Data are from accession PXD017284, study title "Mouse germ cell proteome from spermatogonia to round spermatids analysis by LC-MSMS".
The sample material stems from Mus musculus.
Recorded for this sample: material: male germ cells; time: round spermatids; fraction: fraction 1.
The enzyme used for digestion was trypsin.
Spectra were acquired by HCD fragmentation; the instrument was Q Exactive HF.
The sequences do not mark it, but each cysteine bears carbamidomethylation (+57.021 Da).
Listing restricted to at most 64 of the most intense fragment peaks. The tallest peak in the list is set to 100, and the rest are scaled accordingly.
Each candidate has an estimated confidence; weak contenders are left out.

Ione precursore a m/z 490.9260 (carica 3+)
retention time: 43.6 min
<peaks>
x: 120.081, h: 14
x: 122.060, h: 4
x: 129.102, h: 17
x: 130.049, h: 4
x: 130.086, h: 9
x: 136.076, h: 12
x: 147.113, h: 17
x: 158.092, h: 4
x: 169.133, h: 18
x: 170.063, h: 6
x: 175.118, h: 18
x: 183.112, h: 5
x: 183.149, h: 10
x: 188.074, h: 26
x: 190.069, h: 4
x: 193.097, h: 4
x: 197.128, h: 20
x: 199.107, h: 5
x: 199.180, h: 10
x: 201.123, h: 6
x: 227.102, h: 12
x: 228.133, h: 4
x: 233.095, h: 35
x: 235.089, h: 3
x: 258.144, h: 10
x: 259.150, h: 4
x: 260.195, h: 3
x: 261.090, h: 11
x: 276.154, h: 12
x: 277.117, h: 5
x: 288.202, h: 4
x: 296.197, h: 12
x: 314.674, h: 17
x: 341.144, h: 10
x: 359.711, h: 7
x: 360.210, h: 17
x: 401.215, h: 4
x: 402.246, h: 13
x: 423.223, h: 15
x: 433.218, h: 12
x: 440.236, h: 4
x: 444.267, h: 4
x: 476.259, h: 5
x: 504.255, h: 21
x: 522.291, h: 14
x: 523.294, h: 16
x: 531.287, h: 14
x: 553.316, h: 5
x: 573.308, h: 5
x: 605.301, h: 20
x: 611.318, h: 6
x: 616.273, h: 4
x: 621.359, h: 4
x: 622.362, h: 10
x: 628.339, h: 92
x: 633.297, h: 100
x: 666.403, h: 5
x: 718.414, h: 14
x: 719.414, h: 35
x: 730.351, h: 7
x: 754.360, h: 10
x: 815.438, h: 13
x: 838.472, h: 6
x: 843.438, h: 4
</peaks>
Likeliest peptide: RFEAEPLPENIR
Confidence in the match: high
Formula: C65H103N19O20
Precursor error: -4.4 ppm
Matched intensity: 49%
Bonds covered: 9 of 11
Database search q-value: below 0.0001
From protein: Phosphatidylinositol 4-kinase type 2-beta (Pi4k2b, Q8CBQ5)
Residues: 260-271
Neutral mass: 1469.756 Da
Residues the ladder does not order: R1-E3
Marked peaks: 120.08: F immonium; 158.09: y1-NH3; 175.12: y1; 199.11: internal-EP-CO; 227.10: internal-EP; 228.13: internal-NI; 277.12: internal-FE; 288.20: y2; 314.67: y5^2; 341.14: internal-PEN; 402.25: y3; 433.22: b3; 476.26: a4; 504.26: b4; 531.29: y4; 605.30: a5; 611.32: y5-NH3; 616.27: b5-NH3; 628.34: y5; 633.30: b5; 730.35: b6; 815.44: a7; 838.47: y7; 843.44: b7
Probably mixed in: MEPVVFEK [z=2] - 147.11: y1; 261.09: b2; 276.15: y2; 423.22: y3; 522.29: y4; 621.36: y5; 718.41: y6